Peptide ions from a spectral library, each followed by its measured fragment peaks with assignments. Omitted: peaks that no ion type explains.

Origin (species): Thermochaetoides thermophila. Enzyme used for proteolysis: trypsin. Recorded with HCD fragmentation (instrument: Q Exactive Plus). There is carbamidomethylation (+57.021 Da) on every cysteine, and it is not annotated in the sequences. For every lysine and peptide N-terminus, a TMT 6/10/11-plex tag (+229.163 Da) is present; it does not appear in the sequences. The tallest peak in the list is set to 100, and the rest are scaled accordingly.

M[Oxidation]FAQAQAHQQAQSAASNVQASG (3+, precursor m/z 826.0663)
101.071,14 "imm Q"
110.071,26 "imm H"
159.076,23 "SA internal"
163.071,24 "y2"
172.108,13 "AQ-CO internal"
200.103,28 "AQ internal"
202.082,22 "SN internal"
228.134,19 "VQ internal"
230.170,27 "whole tag"
301.151,14 "SNV internal"
344.156,33 "y4-H2O"
362.167,12 "y4"
565.785,21 "b8++"
595.313,15 "b3"
629.815,45 "b9++"
693.844,88 "b10++"
723.373,16 "b4"
729.360,92 "b11++"
784.880,11 "b12-NH3++"
793.391,100 "b12++"
827.903,86 "b13-H2O++"
836.908,56 "b13++"
863.421,59 "b14-H2O++"
872.427,50 "b14++"
907.945,46 "b15++"
922.466,22 "b6"
929.508,31 "b7-CH4SO"
942.457,45 "b16-H2O++"
951.459,15 "b16++"
976.482,29 "b7-NH3"
993.504,36 "b7"
999.476,18 "b17-H2O++"
1008.482,47 "b17++"
1066.567,16 "b8-CH4SO"
1130.561,19 "b8"
ID confidence: 99%

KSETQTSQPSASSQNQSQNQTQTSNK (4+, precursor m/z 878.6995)
101.071,10 "imm Q"
216.098,10 "SQ internal"
230.170,27 "whole tag"
243.109,15 "QN internal"
330.140,7 "SQN internal"
376.276,25 "y1"
490.319,19 "y2"
516.808,11 "b5++"
567.333,9 "b6++"
577.351,41 "y3"
601.845,8 "b7-H2O++"
610.850,15 "b7++"
665.874,25 "b8-H2O++"
674.878,100 "b8++"
678.400,47 "y4"
757.915,11 "b10-H2O++"
766.920,17 "b10++"
788.444,8 "y5-H2O"
789.431,10 "y5-NH3"
793.437,12 "b11-H2O++"
793.936,13 "b11-H2O++ 13C"
802.437,24 "b11++"
806.460,28 "y5"
836.948,9 "b12-H2O++"
845.956,22 "b12++"
880.464,9 "b13-H2O++"
889.479,13 "b13++"
907.507,39 "y6"
953.497,10 "b14++"
1001.519,7 "b15-H2O++"
1010.525,17 "b15++"
1018.541,11 "y7-NH3"
1032.610,8 "b5"
1035.562,13 "y7"
1074.553,11 "b16++"
1109.559,8 "b17-NH3++"
1149.613,14 "y8"
1220.689,9 "b7"
1277.667,7 "y9"
1348.751,27 "b8"
1364.695,6 "y10"
ID confidence: 99%

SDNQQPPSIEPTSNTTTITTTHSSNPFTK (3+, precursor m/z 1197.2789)
110.071,6 "imm H"
199.108,4 "PT internal"
230.170,23 "whole tag"
239.113,5 "TH internal"
317.202,3 "b1"
376.276,9 "y1"
400.184,4 "PTSN internal"
432.230,11 "b2"
477.322,9 "y2"
496.277,4 "y7-H2O++"
524.273,13 "PPSIE internal"
546.270,10 "b3"
646.338,7 "a4"
674.331,21 "b4"
721.445,40 "y4"
725.378,4 "y11++"
725.886,5 "y11++ 13C"
774.395,15 "a5"
785.371,4 "b5-NH3"
802.390,100 "b5"
835.486,8 "y5"
899.443,4 "b6"
922.519,18 "y6"
1009.549,24 "y7"
1083.527,7 "b8"
1133.081,5 "y19++"
1133.584,8 "y19++ 13C"
1146.607,14 "y8"
1247.663,10 "y9"
1325.651,21 "b10"
1348.700,7 "y10"
1394.706,6 "y24++"
1395.209,12 "y24++ 13C"
1449.759,12 "y11"
ID confidence: 99%

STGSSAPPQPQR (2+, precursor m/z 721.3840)
101.071,14 "imm Q"
175.119,60 "y1"
230.170,100 "whole tag"
289.206,12 "a1"
317.202,29 "b1"
323.171,18 "PPQ internal"
383.203,32 "y3-NH3"
400.230,25 "y3"
418.250,18 "b2"
562.306,13 "b4"
631.324,15 "b5-H2O"
649.336,65 "b5"
702.360,16 "b6-H2O"
705.369,28 "y6-NH3"
712.379,15 "parent-H2O++"
712.878,15 "parent-NH3++"
817.424,17 "b7"
880.468,14 "y8"
949.476,13 "y9-H2O"
967.491,10 "y9"
1024.521,17 "y10"
1042.543,36 "b9"
1125.560,29 "y11"
ID confidence: 99%

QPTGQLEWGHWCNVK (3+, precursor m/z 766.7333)
110.071,100 "imm H"
133.043,9 "imm C(cam)"
159.092,51 "imm W"
167.093,16 "GH-CO internal"
195.087,18 "GH internal"
230.170,89 "whole tag"
330.234,22 "a1"
358.229,64 "b1"
376.276,84 "y1"
381.167,9 "WGH internal"
384.188,11 "PTGQ internal"
475.345,22 "y2"
536.782,29 "y6++"
556.328,14 "b3"
589.389,40 "y3"
626.315,9 "PTGQLE internal"
658.338,10 "y8++"
682.351,16 "b10++"
732.392,12 "y4-NH3"
741.412,50 "b5"
749.419,91 "y4"
760.735,9 "parent-H2O+++"
761.064,17 "parent-NH3+++"
854.498,22 "b6"
912.432,9 "b13++"
918.474,10 "y5-NH3"
935.500,92 "y5"
955.542,9 "a7"
962.473,9 "y14-NH3++"
970.988,24 "y14++"
983.537,74 "b7"
1129.583,18 "y7"
1169.621,16 "b8"
1226.638,51 "b9"
ID confidence: 99%

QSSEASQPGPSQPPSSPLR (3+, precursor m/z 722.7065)
155.082,8 "PG internal"
175.119,6 "y1"
216.098,5 "SQ internal"
226.118,3 "QP internal"
230.170,8 "whole tag"
295.140,7 "SQP-H2O internal"
313.151,4 "SQP internal"
328.689,3 "y6++"
339.166,3 "PGPS internal"
358.229,8 "b1"
370.171,3 "SQPG internal"
377.216,11 "y7++"
385.254,5 "y3"
410.205,4 "PSQP internal"
445.261,7 "b2"
467.225,9 "PGPSQ internal"
472.288,3 "y4"
532.292,9 "b3"
559.319,4 "y5"
610.326,14 "y12++"
633.340,7 "a4"
643.323,4 "b4-H2O"
656.373,17 "y6"
661.336,44 "b4"
704.378,4 "a5"
732.374,35 "b5"
735.416,4 "y7-H2O"
736.401,9 "y7-NH3"
753.426,100 "y7"
791.414,6 "a6"
801.395,17 "b6-H2O"
819.407,30 "b6"
864.454,5 "y8-NH3"
881.486,9 "y8"
919.470,14 "a7"
929.453,16 "b7-H2O"
947.464,45 "b7"
951.493,3 "y9-NH3"
968.518,8 "y9"
1065.571,20 "y10"
1101.537,6 "b9"
1122.591,14 "y11"
1202.621,3 "y12-NH3"
1219.644,40 "y12"
ID confidence: 99%